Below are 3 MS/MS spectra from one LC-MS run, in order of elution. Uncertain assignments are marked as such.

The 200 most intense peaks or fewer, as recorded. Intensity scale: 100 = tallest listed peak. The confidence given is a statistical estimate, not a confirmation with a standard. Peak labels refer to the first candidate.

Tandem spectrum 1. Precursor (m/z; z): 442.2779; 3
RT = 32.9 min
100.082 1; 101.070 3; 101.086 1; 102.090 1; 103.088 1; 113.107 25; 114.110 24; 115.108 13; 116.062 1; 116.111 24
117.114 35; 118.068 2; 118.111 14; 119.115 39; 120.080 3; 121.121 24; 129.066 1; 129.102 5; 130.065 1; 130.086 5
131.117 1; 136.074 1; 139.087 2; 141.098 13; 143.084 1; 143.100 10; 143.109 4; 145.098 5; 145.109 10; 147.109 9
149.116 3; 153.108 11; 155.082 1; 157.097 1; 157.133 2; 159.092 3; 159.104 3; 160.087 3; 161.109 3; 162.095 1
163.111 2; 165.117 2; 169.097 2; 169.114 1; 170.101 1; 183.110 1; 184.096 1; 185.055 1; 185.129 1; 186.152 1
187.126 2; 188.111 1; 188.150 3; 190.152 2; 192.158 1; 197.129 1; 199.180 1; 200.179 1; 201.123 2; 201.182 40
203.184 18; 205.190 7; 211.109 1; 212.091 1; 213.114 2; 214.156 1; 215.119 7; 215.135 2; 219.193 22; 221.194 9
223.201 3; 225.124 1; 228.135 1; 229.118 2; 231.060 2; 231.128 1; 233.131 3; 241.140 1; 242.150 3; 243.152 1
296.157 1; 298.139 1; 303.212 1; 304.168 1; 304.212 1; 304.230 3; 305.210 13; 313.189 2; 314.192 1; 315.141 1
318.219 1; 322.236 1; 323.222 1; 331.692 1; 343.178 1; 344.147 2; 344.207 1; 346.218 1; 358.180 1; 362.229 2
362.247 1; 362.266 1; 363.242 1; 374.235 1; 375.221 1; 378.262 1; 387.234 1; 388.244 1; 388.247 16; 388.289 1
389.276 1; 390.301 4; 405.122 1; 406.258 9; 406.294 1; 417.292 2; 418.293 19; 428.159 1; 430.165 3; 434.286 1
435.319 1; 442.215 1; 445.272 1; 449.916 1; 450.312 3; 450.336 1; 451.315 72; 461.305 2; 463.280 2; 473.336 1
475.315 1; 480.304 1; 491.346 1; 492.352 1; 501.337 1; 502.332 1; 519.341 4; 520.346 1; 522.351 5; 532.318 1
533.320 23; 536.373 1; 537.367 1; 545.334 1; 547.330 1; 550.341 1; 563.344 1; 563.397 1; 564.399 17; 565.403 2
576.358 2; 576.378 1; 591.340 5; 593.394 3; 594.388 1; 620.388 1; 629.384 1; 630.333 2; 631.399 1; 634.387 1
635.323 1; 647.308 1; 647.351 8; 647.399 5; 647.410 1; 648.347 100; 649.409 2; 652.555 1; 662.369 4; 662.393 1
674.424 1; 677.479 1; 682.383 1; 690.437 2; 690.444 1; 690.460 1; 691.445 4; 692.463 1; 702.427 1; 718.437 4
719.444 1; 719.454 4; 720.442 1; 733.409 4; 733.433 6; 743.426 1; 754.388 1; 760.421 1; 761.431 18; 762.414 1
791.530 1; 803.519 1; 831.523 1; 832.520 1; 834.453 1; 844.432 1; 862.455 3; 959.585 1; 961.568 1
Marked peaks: 451.315 y1, 564.399 y2, 406.258 b1, 463.280 b2, 576.358 b3, 647.399 b4, 434.286 y1-NH3, 445.272 b2-H2O, 629.384 b4-H2O, 743.426 b5-H2O, 378.262 a1, 305.210 cleaved tag, 113.107 reporter ion, 114.110 reporter ion, 115.108 reporter ion, 116.111 reporter ion, 117.114 reporter ion, 118.111 reporter ion, 119.115 reporter ion, 121.121 reporter ion, 565.403 y2 iso1
Interpretation: [iTRAQ8plex]-TGLANIK[iTRAQ8plex], probability 75%

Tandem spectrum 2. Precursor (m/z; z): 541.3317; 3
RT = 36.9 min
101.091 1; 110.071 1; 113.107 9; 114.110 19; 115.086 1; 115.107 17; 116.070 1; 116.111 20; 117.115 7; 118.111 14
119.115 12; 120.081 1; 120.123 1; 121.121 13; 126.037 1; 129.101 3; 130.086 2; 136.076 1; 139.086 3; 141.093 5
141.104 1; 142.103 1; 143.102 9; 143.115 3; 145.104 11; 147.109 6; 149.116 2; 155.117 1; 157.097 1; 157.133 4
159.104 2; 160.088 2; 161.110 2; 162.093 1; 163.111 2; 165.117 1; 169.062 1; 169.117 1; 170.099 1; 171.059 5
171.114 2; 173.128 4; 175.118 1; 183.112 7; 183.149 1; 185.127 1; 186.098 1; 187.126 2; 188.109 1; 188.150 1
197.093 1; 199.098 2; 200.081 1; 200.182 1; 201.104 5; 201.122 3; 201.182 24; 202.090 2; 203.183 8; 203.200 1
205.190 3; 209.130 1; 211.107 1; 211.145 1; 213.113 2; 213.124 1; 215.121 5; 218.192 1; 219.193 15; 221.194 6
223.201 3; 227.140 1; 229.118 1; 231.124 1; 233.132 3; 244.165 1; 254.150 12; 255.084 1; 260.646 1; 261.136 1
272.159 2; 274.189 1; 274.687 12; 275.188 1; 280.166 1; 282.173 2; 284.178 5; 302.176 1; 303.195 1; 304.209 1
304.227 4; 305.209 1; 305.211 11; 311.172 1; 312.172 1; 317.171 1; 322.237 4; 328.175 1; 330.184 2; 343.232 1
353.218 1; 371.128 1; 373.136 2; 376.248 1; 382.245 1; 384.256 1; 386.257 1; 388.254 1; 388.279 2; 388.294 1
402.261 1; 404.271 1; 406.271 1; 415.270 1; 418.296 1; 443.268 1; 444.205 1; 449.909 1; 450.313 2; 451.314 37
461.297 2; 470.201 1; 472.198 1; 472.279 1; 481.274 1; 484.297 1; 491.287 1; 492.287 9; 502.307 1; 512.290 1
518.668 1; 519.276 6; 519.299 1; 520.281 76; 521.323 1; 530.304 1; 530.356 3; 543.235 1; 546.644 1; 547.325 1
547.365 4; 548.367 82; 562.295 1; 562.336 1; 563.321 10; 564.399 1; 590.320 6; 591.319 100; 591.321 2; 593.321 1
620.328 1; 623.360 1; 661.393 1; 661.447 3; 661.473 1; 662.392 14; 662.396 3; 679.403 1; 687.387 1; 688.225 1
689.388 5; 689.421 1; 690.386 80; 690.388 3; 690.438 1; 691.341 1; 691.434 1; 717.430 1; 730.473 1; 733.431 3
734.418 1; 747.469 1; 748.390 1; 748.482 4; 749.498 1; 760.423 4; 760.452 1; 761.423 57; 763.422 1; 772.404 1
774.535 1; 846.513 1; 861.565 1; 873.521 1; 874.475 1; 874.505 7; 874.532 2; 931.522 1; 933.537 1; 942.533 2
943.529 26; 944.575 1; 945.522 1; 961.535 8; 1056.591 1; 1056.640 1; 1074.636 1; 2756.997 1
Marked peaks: 451.314 y1, 548.367 y2, 274.687 y2++, 661.447 y3, 388.254 y4++, 376.248 b1, 760.452 b4, 961.535 b6, 481.274 b6++, 530.356 y2-H2O, 943.529 b6-H2O, 1056.591 b7-H2O, 933.537 a6, 305.211 cleaved tag, 113.107 reporter ion, 114.110 reporter ion, 115.107 reporter ion, 116.111 reporter ion, 117.115 reporter ion, 118.111 reporter ion, 119.115 reporter ion, 121.121 reporter ion, 275.188 y2++ iso1
Interpretation: [iTRAQ8plex]-ALRDSNLPK[iTRAQ8plex], probability 25%

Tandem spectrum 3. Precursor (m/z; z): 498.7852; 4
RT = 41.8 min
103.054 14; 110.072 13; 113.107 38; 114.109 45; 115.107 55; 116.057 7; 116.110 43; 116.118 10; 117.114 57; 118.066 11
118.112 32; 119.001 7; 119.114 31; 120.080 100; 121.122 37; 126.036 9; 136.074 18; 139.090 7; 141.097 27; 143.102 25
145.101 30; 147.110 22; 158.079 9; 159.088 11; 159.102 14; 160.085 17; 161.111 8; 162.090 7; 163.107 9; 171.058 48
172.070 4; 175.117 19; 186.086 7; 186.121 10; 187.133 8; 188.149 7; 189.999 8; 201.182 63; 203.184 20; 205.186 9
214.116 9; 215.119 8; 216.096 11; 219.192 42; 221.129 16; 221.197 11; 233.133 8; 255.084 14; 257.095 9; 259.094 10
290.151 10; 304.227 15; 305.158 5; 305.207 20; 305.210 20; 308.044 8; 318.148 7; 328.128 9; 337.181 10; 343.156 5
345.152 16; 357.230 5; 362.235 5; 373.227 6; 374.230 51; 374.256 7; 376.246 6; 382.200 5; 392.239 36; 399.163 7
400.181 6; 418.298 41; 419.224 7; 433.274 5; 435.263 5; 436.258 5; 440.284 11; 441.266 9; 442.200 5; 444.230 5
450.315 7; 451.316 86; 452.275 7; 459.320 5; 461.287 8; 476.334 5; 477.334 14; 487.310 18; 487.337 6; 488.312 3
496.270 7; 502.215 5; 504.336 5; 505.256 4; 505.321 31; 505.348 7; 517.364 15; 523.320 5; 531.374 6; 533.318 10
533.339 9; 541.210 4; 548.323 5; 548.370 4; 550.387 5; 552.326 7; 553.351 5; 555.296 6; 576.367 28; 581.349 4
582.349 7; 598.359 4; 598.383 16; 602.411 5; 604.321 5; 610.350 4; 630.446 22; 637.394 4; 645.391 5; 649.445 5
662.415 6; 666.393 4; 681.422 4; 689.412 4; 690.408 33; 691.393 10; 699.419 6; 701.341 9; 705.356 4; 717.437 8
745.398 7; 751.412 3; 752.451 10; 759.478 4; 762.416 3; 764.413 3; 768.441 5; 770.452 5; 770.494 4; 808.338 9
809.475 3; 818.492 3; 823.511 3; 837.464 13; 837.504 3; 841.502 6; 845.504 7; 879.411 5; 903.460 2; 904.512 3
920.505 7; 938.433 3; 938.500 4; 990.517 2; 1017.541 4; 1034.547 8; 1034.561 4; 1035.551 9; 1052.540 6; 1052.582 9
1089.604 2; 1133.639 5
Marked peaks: no assignments
Interpretation: no reliable match

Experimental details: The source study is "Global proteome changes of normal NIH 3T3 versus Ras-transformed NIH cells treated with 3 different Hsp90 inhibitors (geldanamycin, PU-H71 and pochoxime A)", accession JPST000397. Sampled organism(s): Mus musculus. An isogenic pair of normal and Ras-transformed NIH-3T3 mouse fibroblasts was used to test how three chemically different Hsp90 inhibitors (geldanamycin, PU-H71, pochoxime A) change the proteome, and whether transformed cells are more sensitive. Cells were treated at IC25 doses or with DMSO for 24 h, and the eight conditions were multiplexed with iTRAQ 8-plex in three biological experiments, each fractionated before LC-MS/MS. The digest was prepared with trypsin. The peptides were measured on TripleTOF 5600.